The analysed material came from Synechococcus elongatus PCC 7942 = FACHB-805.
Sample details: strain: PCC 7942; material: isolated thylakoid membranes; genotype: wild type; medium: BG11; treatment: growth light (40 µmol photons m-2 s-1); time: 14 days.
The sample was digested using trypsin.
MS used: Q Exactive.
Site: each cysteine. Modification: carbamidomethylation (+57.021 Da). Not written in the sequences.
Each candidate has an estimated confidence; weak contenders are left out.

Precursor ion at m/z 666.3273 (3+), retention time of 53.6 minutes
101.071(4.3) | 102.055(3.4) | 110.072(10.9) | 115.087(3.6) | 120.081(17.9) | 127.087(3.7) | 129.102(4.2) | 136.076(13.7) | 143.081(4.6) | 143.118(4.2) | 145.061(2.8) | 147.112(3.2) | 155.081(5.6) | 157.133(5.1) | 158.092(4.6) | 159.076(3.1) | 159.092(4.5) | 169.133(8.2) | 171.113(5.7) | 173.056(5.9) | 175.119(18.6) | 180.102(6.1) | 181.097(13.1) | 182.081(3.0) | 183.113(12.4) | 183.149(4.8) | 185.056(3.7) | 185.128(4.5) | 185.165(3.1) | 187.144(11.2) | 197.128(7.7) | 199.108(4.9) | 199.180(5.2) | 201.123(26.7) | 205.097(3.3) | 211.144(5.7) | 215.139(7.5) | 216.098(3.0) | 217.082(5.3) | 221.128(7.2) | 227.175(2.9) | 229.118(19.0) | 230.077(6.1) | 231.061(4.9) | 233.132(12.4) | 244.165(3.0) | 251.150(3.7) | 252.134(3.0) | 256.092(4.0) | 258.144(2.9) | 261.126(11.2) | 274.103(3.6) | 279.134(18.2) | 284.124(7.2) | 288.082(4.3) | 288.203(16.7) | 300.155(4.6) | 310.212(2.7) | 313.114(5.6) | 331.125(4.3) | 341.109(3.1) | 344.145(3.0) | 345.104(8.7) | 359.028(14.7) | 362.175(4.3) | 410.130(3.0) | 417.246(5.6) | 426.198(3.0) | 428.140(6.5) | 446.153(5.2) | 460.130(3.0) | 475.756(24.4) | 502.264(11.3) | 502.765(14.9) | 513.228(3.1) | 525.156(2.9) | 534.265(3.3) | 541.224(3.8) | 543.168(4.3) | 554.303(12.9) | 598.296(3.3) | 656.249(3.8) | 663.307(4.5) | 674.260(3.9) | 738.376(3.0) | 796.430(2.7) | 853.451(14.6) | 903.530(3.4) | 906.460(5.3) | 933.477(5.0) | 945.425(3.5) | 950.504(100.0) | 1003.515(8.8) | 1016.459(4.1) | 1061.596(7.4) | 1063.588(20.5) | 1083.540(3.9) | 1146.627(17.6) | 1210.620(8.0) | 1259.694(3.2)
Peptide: IDDGGDTIM(ox)LPGELHELR
Confidence: near certain, 99%
Modified residues: oxidation on M9
Formula: C84H137N23O31S
Calculated monoisotopic mass: 1995.9572 Da
Intensity explained: 48%
Peak identities: 102.055 (imm. E) | 110.072 (imm. H) | 158.092 (y_1-NH3+) | 175.119 (y_1+) | 201.123 (a_2+) | 229.118 (b_2+) | 230.077 (int. DGG) | 256.092 (int. GDT-H2O) | 274.103 (int. GDT) | 284.124 (int. PGE) | 288.082 (int. DDG) | 288.203 (y_2+) | 300.155 (int. GEL) | 331.125 (int. GGDT) | 344.145 (b_3+) | 345.104 (int. DDGG) | 362.175 (int. TIM(ox)) | 417.246 (y_3+) | 475.756 (y_8++) | 534.265 (int. PGELH) | 554.303 (y_4+) | 656.249 (b_7-H2O+) | 663.307 (int. PGELHE) | 674.260 (b_7+) | 796.430 (y_6+) | 853.451 (y_7+) | 933.477 (y_8-NH3+) | 950.504 (y_8+) | 1063.588 (y_9+) | 1146.627 (y_10-CH4SO+) | 1210.620 (y_10+)